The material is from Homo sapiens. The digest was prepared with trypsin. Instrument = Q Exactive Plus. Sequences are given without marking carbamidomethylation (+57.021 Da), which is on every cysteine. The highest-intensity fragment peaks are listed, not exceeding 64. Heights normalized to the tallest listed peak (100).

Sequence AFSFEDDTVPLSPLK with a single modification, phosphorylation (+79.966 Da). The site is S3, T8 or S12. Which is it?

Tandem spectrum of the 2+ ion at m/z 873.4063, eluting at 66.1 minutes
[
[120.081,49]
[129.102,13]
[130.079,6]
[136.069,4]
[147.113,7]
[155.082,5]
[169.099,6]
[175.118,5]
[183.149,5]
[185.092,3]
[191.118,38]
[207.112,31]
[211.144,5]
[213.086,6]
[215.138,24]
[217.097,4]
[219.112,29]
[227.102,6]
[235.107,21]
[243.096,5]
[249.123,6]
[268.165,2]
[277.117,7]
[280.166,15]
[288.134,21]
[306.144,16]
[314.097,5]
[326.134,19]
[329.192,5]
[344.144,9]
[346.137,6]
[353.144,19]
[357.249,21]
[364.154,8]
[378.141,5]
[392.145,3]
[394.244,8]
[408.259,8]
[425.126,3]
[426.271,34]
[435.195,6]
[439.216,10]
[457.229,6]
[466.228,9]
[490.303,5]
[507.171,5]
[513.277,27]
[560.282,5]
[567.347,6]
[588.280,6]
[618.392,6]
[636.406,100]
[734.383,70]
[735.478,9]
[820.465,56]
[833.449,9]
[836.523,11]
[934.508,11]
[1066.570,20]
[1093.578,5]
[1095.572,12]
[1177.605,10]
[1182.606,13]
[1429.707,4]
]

S12 carries the modification: AFSFEDDTVPLS(ph)PLK. Placement on S12 fits y6 at 734.383 and y7 at 833.449; placement on T8 does not. Evidence: b3 at 306.144, y6 at 734.383 and y7 at 833.449. Fits S12. Does not fit S3.

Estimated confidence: very high, 99%
Assignments:
120.081 → imm(F)
129.102 → y1-H2O
147.113 → y1
183.149 → internal-PL-CO
191.118 → a2
207.112 → internal-FS-CO
211.144 → internal-PL
217.097 → internal-FS-H2O
219.112 → b2
235.107 → internal-FS
249.123 → internal-FE-CO
277.117 → internal-FE
288.134 → b3-H2O
306.144 → b3
357.249 → y3
378.141 → internal-PLS(ph)
392.145 → internal-FED
426.271 → y4-H3PO4
507.171 → internal-FEDD
588.280 → internal-PLS(ph)PL
636.406 → y6-H3PO4
734.383 → y6
735.478 → y7-H3PO4
833.449 → y7
836.523 → y8-H3PO4
1066.570 → y10-H3PO4
1429.707 → y13-H3PO4